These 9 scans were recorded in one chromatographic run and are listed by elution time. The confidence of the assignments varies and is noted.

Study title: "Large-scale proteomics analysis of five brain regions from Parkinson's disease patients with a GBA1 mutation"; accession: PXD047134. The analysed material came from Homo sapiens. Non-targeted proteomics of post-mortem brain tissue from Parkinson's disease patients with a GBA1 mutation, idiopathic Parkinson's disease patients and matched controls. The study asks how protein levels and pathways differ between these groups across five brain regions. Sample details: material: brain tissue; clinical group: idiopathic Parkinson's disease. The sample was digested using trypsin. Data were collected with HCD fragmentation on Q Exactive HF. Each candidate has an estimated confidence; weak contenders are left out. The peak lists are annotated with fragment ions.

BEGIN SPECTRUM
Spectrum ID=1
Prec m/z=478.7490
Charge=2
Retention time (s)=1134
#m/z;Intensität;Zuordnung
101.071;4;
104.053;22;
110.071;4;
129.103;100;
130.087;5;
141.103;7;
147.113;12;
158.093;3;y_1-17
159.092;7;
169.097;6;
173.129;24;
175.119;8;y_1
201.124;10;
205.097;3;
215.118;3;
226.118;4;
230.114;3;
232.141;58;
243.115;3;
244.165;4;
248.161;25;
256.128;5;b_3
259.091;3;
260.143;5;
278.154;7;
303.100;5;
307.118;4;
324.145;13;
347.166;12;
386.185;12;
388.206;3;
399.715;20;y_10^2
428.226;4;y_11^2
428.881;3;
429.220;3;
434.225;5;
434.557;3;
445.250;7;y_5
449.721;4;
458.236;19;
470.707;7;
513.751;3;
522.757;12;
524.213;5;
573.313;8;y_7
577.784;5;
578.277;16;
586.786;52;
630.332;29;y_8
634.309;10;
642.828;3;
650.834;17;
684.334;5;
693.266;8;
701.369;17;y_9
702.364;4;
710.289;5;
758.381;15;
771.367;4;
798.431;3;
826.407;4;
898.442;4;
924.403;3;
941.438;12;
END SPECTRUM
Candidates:
#1 TGPAGGAGAAAR (99%)
Explained intensity: 14%
Source protein: Protein shisa-7 (SHISA7, A6NL88)
Observed mass: 955.483 Da
Probable co-eluting peptide: WHEAADTK [z=2] - y_1 147.113, y_2 248.161, b_2 324.145, y_4 434.225, y_6 634.309, b_6 710.289, y_7 771.367

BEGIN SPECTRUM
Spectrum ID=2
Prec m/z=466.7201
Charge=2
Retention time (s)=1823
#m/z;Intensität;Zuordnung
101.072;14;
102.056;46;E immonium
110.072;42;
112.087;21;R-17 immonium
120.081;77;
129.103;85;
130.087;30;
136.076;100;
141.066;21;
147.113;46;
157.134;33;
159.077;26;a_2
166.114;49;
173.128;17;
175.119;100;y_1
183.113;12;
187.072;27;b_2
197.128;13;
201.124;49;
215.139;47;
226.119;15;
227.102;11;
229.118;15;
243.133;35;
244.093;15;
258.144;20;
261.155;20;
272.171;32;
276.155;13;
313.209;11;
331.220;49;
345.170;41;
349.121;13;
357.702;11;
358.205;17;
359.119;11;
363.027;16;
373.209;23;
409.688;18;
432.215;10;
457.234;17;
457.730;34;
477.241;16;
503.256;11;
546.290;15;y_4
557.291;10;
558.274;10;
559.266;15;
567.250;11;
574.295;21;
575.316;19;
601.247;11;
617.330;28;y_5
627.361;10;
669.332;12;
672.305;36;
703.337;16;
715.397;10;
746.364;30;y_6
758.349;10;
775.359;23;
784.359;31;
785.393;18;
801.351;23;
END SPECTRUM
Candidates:
#1 GEEAELER (90%)
Explained intensity: 17%
Source protein: FERM domain-containing protein 4A (FRMD4A, Q9P2Q2)
Observed mass: 931.426 Da

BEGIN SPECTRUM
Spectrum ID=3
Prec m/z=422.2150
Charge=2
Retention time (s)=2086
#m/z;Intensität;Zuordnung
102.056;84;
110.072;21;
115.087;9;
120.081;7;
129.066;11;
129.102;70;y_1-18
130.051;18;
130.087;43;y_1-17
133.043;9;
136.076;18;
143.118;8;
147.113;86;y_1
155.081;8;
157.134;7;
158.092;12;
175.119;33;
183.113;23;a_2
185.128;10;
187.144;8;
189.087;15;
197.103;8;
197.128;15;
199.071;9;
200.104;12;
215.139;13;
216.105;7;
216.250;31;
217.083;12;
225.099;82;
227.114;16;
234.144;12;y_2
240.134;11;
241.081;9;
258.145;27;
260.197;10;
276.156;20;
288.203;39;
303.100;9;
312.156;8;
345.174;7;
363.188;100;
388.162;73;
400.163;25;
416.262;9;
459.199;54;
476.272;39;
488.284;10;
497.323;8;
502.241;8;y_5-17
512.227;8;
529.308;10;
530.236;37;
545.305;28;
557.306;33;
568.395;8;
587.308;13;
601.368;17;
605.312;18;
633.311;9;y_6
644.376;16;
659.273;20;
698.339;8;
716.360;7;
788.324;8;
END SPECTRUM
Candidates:
#1 [-17.0265]-QVNDAVSK (70%)
Observed mass: 842.415 Da
Probable co-eluting peptide: SHYAAEEISEK [z=3] - b_2 225.099, y_2 276.156, y_3 363.188, b_3 388.162, b_4 459.199, y_4 476.272, b_5 530.236, y_5 605.312, b_7 788.324

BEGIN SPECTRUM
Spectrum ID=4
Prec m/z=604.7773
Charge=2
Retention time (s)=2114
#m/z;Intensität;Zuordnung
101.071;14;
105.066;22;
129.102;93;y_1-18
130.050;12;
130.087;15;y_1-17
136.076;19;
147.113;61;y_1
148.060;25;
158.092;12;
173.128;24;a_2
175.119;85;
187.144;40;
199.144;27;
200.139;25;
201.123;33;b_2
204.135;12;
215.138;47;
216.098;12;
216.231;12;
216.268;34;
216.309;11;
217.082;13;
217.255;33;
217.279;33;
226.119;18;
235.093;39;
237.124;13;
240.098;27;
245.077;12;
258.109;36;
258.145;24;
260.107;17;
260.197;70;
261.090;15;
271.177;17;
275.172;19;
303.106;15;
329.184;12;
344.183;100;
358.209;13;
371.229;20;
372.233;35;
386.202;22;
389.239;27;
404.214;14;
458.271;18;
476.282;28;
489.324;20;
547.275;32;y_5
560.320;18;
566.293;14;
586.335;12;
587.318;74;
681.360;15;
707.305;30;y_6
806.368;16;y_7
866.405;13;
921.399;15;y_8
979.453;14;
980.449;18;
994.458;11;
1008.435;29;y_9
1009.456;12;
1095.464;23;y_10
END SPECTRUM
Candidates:
#1 LSSDVC[+57.0215]PTSDK (99%)
Explained intensity: 22%
Source protein: Cation-independent mannose-6-phosphate receptor (IGF2R, P11717)
Observed mass: 1207.540 Da

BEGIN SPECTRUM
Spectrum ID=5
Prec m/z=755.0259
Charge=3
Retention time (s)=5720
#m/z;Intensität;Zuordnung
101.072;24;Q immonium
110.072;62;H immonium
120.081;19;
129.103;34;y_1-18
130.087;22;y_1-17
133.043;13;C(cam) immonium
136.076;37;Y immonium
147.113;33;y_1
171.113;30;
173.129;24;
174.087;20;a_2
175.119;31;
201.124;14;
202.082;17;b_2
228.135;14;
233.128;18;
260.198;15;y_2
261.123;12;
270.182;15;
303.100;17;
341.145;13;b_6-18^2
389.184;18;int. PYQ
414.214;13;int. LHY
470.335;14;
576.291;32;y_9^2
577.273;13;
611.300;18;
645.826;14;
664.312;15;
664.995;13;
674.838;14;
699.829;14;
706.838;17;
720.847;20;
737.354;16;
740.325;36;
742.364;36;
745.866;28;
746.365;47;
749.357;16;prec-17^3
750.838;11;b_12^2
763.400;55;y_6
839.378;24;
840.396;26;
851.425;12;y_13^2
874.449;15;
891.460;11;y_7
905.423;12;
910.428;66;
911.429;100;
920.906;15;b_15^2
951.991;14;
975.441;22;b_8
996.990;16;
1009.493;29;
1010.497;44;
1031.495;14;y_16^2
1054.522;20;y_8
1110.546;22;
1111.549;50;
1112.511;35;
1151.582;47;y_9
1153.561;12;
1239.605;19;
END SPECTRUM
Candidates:
#1 NSC[+57.0215]SLHYIHPYQPNEYLK (99%)
Explained intensity: 37%
Source protein: Copine-4 (CPNE4, Q96A23)
Observed mass: 2262.056 Da

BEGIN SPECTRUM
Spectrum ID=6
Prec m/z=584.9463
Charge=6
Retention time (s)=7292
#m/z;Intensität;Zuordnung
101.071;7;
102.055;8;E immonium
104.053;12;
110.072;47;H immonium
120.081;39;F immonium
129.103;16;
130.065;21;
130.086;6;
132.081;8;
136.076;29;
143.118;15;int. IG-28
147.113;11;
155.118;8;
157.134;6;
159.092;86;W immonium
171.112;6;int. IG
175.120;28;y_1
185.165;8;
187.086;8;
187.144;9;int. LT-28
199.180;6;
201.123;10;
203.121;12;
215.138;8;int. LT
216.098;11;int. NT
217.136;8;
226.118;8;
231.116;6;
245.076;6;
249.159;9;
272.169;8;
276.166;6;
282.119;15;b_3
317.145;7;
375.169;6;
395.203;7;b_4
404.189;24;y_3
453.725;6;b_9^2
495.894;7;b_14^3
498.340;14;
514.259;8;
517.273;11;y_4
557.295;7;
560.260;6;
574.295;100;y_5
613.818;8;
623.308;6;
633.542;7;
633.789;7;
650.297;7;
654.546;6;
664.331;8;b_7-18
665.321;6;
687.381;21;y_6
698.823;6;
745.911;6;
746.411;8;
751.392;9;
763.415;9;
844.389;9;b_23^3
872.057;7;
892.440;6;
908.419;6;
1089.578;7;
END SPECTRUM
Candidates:
#1 SGHLTSVHSPEEHSFINSFGHENTWIGLNDR (90%)
Explained intensity: 55%
Source protein: Neurocan core protein (NCAN, O14594)
Observed mass: 3503.634 Da

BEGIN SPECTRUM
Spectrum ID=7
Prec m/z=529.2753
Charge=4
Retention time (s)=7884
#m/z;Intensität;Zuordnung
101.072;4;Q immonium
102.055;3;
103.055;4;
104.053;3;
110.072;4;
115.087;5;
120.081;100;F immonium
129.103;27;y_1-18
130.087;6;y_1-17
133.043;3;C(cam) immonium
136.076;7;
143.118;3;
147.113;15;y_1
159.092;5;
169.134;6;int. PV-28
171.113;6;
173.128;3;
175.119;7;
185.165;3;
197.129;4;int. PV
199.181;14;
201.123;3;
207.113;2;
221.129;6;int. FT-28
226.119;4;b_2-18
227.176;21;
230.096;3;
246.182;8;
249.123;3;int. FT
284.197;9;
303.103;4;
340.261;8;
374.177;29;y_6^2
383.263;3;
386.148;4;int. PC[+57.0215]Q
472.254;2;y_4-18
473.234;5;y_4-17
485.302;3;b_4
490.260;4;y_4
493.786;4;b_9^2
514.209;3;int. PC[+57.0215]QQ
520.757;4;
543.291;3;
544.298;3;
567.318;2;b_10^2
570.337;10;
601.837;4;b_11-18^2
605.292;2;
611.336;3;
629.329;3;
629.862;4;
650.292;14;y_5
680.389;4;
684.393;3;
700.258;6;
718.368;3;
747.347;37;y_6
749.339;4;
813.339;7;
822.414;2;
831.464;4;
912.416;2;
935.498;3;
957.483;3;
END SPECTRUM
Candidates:
#1 DKKLPVGFTFSFPC[+57.0215]QQSK (90%)
Explained intensity: 60%
Source protein: Hexokinase-1 (HK1, P19367)
Observed mass: 2113.072 Da

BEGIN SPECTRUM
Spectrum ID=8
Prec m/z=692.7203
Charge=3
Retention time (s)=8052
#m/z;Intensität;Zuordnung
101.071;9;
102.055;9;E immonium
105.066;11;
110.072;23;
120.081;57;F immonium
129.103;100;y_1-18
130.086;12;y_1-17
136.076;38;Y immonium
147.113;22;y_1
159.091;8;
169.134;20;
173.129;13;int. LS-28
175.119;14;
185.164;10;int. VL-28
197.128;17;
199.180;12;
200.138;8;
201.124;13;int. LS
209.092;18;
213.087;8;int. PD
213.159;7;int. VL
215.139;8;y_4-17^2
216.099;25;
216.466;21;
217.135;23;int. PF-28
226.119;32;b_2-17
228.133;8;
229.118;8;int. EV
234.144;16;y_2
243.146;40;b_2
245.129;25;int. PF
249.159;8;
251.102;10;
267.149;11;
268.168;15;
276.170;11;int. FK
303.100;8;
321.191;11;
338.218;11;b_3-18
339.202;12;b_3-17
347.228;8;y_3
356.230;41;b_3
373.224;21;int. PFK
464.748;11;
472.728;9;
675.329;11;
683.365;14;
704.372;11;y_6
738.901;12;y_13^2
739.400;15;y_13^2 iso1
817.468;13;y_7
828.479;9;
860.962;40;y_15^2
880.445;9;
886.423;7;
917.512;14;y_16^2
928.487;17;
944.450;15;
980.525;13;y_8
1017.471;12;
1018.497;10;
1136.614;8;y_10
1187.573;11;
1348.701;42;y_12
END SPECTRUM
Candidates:
#1 NKIPFKPDGVYIEEVLSK (99%)
Explained intensity: 65%
Source protein: Opioid growth factor receptor-like protein 1 (OGFRL1, Q5TC84)
Observed mass: 2075.139 Da

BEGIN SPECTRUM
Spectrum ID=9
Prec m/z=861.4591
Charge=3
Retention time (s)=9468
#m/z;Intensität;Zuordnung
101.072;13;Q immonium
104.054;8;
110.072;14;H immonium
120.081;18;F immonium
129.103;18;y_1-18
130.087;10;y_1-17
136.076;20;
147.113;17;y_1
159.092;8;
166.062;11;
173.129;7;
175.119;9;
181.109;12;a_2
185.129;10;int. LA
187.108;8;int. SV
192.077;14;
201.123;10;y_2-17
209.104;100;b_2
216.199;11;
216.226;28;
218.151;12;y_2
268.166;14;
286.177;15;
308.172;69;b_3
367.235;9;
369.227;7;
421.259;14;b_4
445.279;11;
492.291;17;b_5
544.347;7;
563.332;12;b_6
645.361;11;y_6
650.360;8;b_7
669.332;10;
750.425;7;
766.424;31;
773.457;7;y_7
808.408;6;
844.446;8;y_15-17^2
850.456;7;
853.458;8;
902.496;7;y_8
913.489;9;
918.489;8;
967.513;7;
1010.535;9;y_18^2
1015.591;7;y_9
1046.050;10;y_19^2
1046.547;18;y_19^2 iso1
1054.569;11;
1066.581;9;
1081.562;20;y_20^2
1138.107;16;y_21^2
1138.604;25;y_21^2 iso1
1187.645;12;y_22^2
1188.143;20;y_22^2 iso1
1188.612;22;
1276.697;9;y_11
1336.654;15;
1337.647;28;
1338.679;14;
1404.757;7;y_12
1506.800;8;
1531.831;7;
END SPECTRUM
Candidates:
#1 AHVLAASVEQATQNFLEKGEQIAK (99%)
Explained intensity: 59%
Source protein: Catenin alpha-2 (CTNNA2, P26232)
Observed mass: 2581.355 Da